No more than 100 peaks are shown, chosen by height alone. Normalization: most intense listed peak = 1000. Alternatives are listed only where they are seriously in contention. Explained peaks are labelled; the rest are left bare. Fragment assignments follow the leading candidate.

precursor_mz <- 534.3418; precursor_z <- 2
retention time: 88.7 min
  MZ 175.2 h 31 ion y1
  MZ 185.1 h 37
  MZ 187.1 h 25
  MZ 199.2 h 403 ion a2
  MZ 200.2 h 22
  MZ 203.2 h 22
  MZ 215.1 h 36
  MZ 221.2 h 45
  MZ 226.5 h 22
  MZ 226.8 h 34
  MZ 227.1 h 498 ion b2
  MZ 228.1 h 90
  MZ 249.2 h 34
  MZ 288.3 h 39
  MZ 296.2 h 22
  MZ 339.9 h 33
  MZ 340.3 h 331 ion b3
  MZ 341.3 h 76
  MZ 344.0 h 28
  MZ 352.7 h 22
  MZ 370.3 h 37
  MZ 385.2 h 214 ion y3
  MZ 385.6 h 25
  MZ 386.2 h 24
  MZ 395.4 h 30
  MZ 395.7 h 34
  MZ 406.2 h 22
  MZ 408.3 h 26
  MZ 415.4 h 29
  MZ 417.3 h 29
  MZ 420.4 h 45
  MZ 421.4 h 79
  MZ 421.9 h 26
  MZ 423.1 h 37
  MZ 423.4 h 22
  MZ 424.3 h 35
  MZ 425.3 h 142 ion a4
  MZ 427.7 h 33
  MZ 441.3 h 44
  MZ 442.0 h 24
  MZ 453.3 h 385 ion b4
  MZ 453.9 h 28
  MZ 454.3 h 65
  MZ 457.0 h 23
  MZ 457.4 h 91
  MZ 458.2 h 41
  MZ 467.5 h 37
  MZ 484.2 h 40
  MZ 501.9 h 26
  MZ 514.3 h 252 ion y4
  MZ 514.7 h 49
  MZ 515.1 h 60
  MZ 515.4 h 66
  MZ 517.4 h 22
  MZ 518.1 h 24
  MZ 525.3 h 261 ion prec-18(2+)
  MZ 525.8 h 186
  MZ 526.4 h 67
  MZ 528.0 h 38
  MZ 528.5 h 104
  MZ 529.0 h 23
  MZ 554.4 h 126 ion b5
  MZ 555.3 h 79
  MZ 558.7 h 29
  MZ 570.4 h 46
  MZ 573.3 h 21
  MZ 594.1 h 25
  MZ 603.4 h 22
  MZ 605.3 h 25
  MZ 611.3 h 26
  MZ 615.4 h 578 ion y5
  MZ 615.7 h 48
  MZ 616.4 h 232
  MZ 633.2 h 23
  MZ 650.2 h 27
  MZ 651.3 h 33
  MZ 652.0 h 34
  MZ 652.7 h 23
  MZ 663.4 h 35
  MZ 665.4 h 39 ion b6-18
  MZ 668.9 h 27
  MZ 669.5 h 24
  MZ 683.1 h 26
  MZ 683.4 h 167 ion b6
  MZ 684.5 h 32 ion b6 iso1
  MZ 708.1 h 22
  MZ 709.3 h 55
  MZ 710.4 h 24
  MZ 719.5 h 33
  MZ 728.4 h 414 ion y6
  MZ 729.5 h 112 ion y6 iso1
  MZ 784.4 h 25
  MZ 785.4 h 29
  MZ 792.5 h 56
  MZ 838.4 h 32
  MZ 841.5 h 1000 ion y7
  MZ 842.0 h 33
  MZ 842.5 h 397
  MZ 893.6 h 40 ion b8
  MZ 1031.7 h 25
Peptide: IILLTEPLR - high
Modified residues: none | Precursor error: -5.6 ppm | Matched intensity: 58% | Bonds covered: 6 of 8 | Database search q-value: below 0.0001 | Protein: V-SNARE coiled-coil homology domain-containing protein (AB1Y20_015603, A0AB34K0P1) | Residues: 94-102 | Precursor neutral mass: 1066.669 Da | Order not fixed by the main ion series: P7-L8

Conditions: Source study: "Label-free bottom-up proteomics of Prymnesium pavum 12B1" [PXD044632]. Biological source: Prymnesium parvum. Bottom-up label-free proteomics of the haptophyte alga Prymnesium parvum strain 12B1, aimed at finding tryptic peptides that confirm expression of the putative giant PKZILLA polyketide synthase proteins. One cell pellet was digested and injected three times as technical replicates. Conditions of this sample: strain: 12B1; material: lyophilized cell pellet; extract: tryptic peptides (urea/SDS lysate). Proteins were cut into peptides with trypsin. Instrument: Orbitrap Fusion, CID. Fragment tolerance: 0.5 m/z.